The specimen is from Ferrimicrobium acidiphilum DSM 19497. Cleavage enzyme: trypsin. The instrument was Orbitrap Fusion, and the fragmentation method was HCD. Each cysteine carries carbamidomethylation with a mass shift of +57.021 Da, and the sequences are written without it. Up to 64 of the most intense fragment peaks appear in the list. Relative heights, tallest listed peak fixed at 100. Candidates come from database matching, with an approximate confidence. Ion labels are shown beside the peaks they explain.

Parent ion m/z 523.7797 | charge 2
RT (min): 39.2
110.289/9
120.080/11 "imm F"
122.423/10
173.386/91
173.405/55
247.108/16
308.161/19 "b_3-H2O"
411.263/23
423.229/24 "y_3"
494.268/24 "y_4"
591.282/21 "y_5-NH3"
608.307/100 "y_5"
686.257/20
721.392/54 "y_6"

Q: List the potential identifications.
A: {"[Gln->pyro-Glu]-QTLINAFEK": "99%"}

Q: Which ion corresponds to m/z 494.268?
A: m/z 494.268 is labelled y_4, which refers to the last 4 residues (AFEK), charge 1+.

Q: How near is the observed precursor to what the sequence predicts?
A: The mass error is +0.4 ppm, as the calculated m/z is 523.7795.